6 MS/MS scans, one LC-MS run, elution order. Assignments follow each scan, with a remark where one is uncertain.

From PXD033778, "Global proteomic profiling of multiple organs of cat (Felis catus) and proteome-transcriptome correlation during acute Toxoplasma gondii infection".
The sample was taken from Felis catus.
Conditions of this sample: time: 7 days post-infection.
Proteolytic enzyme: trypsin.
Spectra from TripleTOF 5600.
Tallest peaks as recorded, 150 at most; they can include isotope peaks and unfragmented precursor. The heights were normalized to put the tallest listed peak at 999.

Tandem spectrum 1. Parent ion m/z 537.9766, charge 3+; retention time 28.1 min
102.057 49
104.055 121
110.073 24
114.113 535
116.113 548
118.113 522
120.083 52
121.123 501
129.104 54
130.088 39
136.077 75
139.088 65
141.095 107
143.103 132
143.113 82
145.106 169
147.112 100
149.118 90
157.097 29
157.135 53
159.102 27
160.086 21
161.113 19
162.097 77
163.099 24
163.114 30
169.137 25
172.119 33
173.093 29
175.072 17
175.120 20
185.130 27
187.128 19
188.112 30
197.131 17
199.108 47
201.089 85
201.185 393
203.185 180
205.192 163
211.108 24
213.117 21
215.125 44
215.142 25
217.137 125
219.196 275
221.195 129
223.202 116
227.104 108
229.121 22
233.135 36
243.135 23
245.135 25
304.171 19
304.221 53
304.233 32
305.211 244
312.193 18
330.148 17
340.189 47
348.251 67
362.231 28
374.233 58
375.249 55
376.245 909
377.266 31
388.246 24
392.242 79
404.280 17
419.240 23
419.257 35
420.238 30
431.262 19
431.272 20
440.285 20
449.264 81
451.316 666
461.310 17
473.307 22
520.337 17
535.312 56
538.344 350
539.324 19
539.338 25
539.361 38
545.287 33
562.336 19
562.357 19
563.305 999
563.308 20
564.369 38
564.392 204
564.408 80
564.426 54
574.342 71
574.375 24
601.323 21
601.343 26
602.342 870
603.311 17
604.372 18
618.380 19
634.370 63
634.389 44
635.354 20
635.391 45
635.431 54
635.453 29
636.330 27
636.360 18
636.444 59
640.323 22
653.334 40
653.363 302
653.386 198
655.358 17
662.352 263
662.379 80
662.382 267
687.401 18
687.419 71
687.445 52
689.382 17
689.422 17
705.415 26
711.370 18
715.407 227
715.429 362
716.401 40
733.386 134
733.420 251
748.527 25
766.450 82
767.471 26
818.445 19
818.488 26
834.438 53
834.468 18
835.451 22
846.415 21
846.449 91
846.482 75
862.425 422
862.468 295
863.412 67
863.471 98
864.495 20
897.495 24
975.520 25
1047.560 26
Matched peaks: none made
Candidate: no confident match

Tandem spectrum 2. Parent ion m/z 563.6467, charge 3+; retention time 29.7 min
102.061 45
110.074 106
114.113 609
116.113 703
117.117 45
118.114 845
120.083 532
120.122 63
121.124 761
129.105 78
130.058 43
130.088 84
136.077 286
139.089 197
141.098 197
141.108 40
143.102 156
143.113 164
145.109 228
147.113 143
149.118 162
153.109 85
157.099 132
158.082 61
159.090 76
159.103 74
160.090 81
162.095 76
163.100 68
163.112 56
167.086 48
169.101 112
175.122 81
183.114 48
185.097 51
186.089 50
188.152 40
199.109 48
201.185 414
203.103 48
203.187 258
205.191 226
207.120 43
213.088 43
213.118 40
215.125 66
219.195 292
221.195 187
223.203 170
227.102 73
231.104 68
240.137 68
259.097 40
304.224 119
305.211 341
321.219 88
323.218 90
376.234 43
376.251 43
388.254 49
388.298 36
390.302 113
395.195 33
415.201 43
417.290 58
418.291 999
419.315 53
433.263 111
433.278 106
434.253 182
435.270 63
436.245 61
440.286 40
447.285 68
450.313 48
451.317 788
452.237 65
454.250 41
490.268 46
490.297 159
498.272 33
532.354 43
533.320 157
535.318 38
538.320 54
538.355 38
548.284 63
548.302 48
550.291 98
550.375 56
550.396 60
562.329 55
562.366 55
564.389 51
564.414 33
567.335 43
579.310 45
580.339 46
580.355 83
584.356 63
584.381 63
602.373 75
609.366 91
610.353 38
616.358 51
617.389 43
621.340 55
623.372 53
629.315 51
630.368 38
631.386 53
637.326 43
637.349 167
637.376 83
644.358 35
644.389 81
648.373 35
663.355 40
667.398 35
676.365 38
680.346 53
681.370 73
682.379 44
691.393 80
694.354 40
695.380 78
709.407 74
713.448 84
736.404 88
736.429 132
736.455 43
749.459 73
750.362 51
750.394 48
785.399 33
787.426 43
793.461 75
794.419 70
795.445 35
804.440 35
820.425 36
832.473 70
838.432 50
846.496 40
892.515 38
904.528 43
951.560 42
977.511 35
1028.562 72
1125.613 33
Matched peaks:
418.291	b_1
118.114	tag reporter
451.317	y_1
116.113	tag reporter
114.113	tag reporter
305.211	intact tag
390.302	a_1
580.355	y_2
691.393	y_3-H2O
602.373	b_3
709.407	y_3
749.459	b_4
832.473	b_5-H2O
584.381	b_3-H2O
120.122	tag reporter
838.432	y_4
117.117	tag reporter
820.425	y_4-H2O
Candidate: [iTRAQ8plex]-LPSFTEEEK[iTRAQ8plex] selected as M+1
Confidence in the match: fairly confident, 90%
Mods: an iTRAQ 8-plex tag on the N-terminus and an iTRAQ 8-plex tag on K9; Bonds covered: 7 of 8

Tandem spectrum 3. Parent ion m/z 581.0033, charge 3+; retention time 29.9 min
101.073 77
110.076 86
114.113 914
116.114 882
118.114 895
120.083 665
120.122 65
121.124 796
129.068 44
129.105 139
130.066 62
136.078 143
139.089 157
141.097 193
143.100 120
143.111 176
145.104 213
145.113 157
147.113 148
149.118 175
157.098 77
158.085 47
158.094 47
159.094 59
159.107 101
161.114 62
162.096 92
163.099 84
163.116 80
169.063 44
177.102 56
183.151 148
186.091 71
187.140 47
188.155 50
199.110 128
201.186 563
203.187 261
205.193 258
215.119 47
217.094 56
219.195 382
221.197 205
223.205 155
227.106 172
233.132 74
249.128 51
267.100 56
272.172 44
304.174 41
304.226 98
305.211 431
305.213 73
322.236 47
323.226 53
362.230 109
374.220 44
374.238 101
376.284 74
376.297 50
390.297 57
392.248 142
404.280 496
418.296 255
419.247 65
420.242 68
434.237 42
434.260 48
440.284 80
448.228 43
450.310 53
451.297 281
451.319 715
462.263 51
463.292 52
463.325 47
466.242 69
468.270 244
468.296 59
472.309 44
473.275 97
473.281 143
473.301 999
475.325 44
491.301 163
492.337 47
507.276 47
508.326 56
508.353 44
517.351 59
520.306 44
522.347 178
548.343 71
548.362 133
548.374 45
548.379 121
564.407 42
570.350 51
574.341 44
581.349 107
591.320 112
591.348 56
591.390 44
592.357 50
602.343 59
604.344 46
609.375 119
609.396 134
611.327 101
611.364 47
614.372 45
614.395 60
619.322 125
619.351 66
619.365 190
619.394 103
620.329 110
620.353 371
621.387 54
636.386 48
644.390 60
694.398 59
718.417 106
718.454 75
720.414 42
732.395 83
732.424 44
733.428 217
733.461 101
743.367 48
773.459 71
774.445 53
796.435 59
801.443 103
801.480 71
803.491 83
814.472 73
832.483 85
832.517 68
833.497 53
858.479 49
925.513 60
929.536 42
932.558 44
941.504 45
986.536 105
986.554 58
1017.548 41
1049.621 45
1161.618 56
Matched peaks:
473.301	b_2-H2O
114.113	tag reporter
118.114	tag reporter
116.114	tag reporter
451.319	y_1
404.280	b_1
620.353	b_3
733.428	b_4
376.284	a_1
305.213	intact tag
832.517	b_5
120.122	tag reporter
602.343	b_3-H2O
796.435	y_4
463.325	a_2
Candidate: [iTRAQ8plex]-VSEIVIGQC[Carbamidomethyl]K[iTRAQ8plex]
Confidence in the match: tentative, 60%

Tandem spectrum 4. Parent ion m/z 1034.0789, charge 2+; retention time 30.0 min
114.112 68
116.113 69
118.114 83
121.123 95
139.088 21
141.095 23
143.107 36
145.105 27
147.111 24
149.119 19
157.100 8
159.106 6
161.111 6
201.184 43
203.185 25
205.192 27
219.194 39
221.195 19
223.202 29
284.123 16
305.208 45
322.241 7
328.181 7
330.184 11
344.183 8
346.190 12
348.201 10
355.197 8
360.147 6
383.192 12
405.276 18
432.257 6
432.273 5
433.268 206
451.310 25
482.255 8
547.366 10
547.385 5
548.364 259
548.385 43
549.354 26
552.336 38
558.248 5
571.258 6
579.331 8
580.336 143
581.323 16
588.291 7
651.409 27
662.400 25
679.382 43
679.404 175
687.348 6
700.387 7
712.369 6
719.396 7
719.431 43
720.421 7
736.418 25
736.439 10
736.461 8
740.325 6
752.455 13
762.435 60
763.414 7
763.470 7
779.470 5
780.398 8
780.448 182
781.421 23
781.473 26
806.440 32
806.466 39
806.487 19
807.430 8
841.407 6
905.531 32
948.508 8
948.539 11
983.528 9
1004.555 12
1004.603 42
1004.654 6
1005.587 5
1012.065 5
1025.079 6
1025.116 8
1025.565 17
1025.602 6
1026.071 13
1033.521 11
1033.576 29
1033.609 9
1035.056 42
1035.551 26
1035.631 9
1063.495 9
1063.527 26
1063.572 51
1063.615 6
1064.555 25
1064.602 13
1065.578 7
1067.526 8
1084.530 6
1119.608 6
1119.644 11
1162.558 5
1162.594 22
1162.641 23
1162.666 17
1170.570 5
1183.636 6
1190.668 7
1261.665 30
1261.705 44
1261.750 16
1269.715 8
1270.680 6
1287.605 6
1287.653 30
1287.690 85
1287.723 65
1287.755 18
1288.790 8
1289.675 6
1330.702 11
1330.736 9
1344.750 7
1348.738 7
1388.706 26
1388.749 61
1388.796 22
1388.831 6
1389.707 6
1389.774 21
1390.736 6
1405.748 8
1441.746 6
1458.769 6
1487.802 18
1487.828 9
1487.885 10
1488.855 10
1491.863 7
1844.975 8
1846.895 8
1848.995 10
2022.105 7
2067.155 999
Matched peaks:
2067.155	parent
548.364	y_2
433.268	b_1
780.448	b_4
679.404	b_3
580.336	b_2
118.114	tag reporter
116.113	tag reporter
114.112	tag reporter
1287.723	y_10
1388.749	y_11
762.435	b_4-H2O
1063.572	b_7
1261.705	b_9
719.431	y_4
1004.603	y_7
806.466	y_5
552.336	a_2
905.531	y_6
651.409	a_3
662.400	y_3
451.310	y_1
1162.641	b_8
405.276	a_1
1025.565	parent-NH3^2
284.123	PAD internal
1026.071	parent-NH3^2 13C
752.455	a_4
383.192	PADV internal
948.539	b_6
1119.644	y_8
1487.828	y_12
1330.736	b_10-H2O
1405.748	b_11
482.255	PADVV internal
1269.715	y_10-H2O
1190.668	y_9
763.414	b_4-NH3
1348.738	b_10
1025.079	parent-H2O^2
1270.680	y_10-NH3
Candidate: [iTRAQ8plex]-QFVTPADVVSGNPK[iTRAQ8plex]
Confidence in the match: confident, 99%
Mods: an iTRAQ 8-plex tag on the N-terminus and an iTRAQ 8-plex tag on K14; Bonds covered: 13 of 13

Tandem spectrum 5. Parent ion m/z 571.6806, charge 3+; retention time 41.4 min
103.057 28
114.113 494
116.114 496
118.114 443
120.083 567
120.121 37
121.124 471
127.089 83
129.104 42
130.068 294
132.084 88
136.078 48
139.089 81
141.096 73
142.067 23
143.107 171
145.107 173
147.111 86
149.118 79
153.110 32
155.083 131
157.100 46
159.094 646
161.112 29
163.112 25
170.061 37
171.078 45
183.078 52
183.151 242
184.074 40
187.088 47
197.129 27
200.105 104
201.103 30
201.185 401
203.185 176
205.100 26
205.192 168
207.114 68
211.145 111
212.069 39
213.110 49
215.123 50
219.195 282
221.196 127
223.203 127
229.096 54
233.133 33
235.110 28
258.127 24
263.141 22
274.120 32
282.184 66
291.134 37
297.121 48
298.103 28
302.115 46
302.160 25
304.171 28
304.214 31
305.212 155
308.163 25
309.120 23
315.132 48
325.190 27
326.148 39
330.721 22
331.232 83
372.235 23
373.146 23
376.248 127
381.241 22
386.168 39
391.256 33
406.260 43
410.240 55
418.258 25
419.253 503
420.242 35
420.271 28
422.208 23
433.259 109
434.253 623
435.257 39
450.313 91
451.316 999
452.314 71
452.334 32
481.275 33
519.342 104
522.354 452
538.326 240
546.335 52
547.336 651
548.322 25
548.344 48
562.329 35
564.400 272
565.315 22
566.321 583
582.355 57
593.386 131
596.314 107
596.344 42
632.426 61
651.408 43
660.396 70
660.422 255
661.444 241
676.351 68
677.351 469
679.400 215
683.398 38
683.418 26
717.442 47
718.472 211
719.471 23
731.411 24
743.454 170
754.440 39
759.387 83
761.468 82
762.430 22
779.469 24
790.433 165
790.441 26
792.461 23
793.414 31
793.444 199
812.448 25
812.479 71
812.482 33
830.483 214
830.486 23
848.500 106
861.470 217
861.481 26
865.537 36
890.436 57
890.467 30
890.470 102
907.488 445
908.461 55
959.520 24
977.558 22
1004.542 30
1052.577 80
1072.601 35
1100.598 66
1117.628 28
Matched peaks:
451.316	y_1
547.336	b_2
434.253	b_1
116.114	tag reporter
114.113	tag reporter
118.114	tag reporter
564.400	y_2
661.444	y_3
305.212	intact tag
519.342	a_2
331.232	y_3^2
1052.577	b_5
548.344	b_2 13C
406.260	a_1
435.257	b_1 13C
120.121	tag reporter
Candidate: [iTRAQ8plex]-EIYRWPIK[iTRAQ8plex]
Confidence in the match: tentative, 45%
Looks chimeric with: [iTRAQ8plex]-AWDIAVATMK[iTRAQ8plex] [z=3] - b_2 562.329, y_2 582.355, b_3 677.351, y_3 683.398, y_4 754.440, b_4 790.433, b_5 861.470

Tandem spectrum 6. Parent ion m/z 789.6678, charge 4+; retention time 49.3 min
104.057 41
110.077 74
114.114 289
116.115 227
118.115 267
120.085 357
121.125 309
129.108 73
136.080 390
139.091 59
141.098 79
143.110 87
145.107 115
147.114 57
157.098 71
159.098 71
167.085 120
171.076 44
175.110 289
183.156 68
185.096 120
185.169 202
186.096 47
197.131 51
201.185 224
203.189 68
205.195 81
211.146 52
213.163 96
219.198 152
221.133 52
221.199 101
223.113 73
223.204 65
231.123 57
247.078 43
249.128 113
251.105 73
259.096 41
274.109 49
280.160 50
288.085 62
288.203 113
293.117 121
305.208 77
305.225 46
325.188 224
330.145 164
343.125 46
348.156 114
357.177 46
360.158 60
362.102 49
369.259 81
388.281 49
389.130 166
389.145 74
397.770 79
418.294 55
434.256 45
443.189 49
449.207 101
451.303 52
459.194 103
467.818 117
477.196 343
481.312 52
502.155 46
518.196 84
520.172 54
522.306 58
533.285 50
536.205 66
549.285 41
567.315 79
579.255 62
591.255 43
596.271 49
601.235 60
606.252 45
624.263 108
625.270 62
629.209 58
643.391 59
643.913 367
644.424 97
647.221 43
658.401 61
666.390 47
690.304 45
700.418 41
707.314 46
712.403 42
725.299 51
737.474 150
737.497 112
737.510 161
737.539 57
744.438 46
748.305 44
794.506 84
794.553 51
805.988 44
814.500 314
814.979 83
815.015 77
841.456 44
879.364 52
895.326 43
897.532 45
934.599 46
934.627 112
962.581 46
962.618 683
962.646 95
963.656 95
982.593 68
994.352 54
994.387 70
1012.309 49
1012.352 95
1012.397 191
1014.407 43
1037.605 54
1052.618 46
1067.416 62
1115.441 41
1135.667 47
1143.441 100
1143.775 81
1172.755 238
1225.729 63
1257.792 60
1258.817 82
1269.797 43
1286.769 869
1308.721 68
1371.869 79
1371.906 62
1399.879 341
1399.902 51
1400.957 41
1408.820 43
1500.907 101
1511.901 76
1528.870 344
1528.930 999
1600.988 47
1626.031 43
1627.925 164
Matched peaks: none made
Candidate: none found